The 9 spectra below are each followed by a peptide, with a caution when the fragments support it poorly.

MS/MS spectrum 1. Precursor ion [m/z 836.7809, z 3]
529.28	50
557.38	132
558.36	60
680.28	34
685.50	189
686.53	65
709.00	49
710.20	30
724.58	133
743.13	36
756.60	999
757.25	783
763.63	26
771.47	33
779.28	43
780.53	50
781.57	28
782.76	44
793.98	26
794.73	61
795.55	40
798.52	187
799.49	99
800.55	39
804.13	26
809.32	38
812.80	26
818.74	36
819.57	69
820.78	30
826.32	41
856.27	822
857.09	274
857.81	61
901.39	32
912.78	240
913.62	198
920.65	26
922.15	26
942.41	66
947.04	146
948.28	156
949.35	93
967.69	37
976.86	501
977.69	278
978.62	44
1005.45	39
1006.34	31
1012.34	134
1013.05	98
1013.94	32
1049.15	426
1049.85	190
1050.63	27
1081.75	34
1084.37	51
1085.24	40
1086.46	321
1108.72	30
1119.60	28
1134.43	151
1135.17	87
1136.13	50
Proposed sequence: AGLPFAGALPEDPVLSSVRLDEVR
ID confidence: 0.90
Peak identities:
756.60	y21^3
856.27	y15^2
976.86	y18^2
912.78	y16^2
685.50	b8 or y12^2
798.52	b9
948.28	y17^2
1134.43	y21^2
1012.34	y19^2
557.38	b6
799.49	b9 iso1
558.36	b6 iso1
780.53	b9-H2O
743.13	y13^2
781.57	b9-H2O iso1

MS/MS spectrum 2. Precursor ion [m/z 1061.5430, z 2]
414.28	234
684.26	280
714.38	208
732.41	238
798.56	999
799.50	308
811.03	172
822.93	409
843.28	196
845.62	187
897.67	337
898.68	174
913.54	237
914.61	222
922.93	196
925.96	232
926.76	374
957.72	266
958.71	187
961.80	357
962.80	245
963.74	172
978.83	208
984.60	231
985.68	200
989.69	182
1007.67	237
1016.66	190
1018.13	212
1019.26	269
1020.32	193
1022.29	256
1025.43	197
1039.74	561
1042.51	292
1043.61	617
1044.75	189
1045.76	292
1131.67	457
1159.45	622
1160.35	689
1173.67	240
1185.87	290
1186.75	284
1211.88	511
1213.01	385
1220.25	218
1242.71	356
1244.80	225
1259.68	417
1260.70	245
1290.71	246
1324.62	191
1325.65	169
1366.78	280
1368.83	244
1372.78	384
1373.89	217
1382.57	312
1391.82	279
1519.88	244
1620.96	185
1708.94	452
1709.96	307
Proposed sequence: TVATETFIQFADGRGNPGLK
ID confidence: 0.99
Peak identities:
798.56	y8
1131.67	y11
1708.94	b16
1259.68	y12
1372.78	y13
961.80	y18^2
1242.71	y12-NH3
799.50	y8 iso1
1709.96	b16 iso1
1260.70	y12 iso1
1519.88	y14
732.41	b7-H2O
913.54	y9
414.28	y4
925.96	y17^2
984.60	y10
1373.89	y13 iso1
1324.62	b12
845.62	b8-H2O
1620.96	y15
811.03	y15^2
1325.65	b12 iso1

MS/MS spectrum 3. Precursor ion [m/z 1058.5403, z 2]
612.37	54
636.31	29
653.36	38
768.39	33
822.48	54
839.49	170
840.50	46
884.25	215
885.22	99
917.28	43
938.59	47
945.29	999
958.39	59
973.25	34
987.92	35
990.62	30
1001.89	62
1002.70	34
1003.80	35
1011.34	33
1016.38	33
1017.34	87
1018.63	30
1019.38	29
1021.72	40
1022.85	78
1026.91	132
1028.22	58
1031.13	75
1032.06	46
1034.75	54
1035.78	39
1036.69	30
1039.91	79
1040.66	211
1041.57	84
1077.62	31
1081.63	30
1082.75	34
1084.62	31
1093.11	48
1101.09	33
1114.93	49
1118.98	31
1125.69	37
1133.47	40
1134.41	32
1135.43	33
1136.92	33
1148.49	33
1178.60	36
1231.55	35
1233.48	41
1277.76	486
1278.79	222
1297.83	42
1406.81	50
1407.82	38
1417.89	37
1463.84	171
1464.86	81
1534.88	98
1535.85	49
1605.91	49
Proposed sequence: NLPWAAGEPEIVAFFAQAGK
ID confidence: 0.99
Peak identities:
945.29	y18^2
1277.76	y12
1278.79	y12 iso1
1463.84	y14
839.49	b8 or y8
1534.88	y15
1464.86	y14 iso1
1406.81	y13
1535.85	y15 iso1
1605.91	y16
938.59	y9
653.36	b6
1407.82	y13 iso1
1178.60	b11
768.39	y7
636.31	b6-NH3

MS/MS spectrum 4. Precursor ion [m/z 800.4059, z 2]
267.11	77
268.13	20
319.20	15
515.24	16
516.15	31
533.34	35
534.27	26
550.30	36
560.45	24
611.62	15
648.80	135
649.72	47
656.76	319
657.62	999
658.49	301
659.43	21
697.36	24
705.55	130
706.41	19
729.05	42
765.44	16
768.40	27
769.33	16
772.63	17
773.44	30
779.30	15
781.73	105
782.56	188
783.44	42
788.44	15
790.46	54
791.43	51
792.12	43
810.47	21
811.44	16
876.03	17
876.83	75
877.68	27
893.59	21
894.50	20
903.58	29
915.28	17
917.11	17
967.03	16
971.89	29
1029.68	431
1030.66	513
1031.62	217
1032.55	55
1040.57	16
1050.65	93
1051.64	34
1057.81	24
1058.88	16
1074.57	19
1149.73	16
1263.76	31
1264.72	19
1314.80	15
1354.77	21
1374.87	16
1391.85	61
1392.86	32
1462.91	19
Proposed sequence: HAQNVFITEQGEVK
ID confidence: 0.90
Peak identities:
782.56	a7
1050.65	y9
1391.85	y12
790.46	y7
550.30	b5
533.34	b5-NH3
1051.64	y9 iso1
1392.86	y12 iso1
1263.76	y11
773.44	y7-NH3
903.58	y8
697.36	b6
560.45	y5
1354.77	b12
893.59	b8-H2O
810.47	b7
1264.72	y11 iso1

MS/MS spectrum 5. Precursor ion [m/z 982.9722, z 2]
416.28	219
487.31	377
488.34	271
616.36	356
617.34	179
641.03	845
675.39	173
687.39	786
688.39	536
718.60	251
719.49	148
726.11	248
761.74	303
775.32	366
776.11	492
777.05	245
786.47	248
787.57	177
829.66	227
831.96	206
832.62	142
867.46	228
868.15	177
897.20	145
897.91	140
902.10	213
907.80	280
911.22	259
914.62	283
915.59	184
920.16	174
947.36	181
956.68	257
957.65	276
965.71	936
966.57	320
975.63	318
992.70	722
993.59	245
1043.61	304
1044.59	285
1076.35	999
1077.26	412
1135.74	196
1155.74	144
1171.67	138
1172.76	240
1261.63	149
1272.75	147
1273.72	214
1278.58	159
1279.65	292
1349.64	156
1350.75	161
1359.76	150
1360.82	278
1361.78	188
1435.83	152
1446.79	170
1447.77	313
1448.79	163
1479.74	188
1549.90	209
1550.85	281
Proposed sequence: ATGSTTSSTQEQVAEALQR
ID confidence: 0.99
Peak identities:
687.39	y6
487.31	y4
616.36	y5
1043.61	y9
914.62	y8
786.47	y7
416.28	y3
915.59	y8 iso1
617.34	y5 iso1
675.39	b8-H2O
1446.79	y13
1350.75	b14 iso1
1278.58	b13
1349.64	b14
1359.76	y12
1261.63	b13-NH3
1272.75	y11
897.20	y17^2
1171.67	y10

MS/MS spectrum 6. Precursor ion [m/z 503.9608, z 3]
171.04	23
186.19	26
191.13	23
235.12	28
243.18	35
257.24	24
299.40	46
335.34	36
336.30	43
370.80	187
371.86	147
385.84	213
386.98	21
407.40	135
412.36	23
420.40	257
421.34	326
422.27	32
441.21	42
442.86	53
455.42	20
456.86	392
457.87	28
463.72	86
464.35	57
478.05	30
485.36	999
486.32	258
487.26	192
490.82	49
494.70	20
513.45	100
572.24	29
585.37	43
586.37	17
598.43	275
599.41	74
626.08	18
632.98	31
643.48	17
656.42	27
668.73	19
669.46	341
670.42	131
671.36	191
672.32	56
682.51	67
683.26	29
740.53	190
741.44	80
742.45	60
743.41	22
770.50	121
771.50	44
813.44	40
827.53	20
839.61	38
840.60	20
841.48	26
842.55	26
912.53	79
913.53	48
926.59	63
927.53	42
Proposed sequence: GKWEAVVAALPQLK
ID confidence: 0.99
Peak identities:
485.36	y4
456.86	b9^2
669.46	y6
421.34	b8^2
598.43	y5
486.32	y4 iso1
420.40	y8^2
385.84	b7^2
671.36	b6
740.53	y7
370.80	y7^2
670.42	y6 iso1
770.50	b7
513.45	b10^2
741.44	y7 iso1
912.53	b9
599.41	y5 iso1
682.51	b13^2
672.32	b6 iso1
913.53	b9 iso1
771.50	b7 iso1
839.61	y8
572.24	b5
841.48	b8
186.19	b2
840.60	y8 iso1

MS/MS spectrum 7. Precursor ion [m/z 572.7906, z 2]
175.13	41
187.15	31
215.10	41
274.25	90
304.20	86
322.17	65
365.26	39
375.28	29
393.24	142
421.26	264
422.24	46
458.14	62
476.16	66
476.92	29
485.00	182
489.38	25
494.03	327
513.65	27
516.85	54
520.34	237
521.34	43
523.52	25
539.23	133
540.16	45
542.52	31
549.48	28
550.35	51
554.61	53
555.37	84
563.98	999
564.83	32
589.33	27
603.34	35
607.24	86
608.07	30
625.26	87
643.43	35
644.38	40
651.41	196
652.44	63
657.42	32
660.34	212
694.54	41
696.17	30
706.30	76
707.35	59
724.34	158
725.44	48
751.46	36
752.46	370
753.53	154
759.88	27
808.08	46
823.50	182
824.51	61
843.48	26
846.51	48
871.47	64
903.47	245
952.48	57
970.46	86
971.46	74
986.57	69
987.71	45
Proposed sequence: ASYATMVFVR
ID confidence: 0.99
Peak identities:
563.98	prec-H2O^2
752.46	y6
494.03	y8^2
421.26	y3
520.34	y4
651.41	y5
485.00	y8-H2O^2
823.50	y7
724.34	b7
753.53	y6 iso1
393.24	b4
274.25	y2
625.26	b6
607.24	b6-H2O
970.46	b9
304.20	b3-H2O
706.30	b7-H2O
986.57	y8
476.16	b5-H2O
322.17	b3
871.47	b8
652.44	y5 iso1
824.51	y7 iso1
952.48	b9-H2O
725.44	b7 iso1
422.24	y3 iso1
987.71	y8 iso1
521.34	y4 iso1
175.13	y1
365.26	a4
608.07	b6-H2O iso1
375.28	b4-H2O
843.48	a8

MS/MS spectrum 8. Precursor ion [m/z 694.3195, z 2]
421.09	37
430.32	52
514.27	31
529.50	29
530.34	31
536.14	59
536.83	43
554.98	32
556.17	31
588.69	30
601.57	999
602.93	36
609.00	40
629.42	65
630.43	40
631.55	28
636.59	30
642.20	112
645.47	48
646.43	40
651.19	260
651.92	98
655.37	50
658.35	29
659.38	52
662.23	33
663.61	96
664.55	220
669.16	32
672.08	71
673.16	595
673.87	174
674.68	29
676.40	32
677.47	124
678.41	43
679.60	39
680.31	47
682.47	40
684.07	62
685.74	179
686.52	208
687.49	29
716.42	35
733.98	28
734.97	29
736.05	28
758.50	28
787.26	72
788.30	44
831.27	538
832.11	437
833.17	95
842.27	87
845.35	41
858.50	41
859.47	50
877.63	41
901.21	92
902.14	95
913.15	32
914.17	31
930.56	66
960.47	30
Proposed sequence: GDSAGAAAAADAFHR
ID confidence: 0.80
Peak identities:
901.21	a12
787.26	y7
672.08	b9
788.30	y7 iso1

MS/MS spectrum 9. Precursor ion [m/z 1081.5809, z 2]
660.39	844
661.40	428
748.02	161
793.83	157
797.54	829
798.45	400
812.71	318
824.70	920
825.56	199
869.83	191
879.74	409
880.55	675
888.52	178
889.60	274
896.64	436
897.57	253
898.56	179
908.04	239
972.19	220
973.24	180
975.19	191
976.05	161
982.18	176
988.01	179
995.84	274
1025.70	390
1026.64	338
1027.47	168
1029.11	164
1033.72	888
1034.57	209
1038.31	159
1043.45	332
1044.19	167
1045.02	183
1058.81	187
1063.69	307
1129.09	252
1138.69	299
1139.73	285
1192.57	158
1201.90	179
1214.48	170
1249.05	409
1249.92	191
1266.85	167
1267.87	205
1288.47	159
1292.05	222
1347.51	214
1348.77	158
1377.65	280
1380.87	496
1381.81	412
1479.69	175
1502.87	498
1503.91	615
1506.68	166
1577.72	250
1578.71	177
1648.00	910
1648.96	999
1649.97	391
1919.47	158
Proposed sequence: TATIQPAVNQIEVHPFLQR
ID confidence: 0.99
Peak identities:
1648.96	y14 iso1
824.70	y14^2
1648.00	y14
660.39	y5
797.54	y6
1502.87	b14
1380.87	y11
896.64	y7
661.40	y5 iso1
1381.81	y11 iso1
798.45	y6 iso1
1025.70	y8
1138.69	y9
995.84	y17^2
897.57	y7 iso1
888.52	y15^2
1266.85	y10 or b12
1348.77	b13-NH3

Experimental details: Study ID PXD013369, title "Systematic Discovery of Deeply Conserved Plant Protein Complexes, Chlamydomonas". The sample comes from Chlamydomonas reinhardtii. Recorded for this sample: run type: fraction series; strain: UTEX 2337 (cell wall-less); material: whole cells; extract: nuclear extract (CelLytic PN kit); method: size exclusion fractionation (BioSep-SEC-s4000), Orbitrap Fusion; fraction: 34. Digestion protease: trypsin. MS2 resolution: low (0.5 m/z tolerance).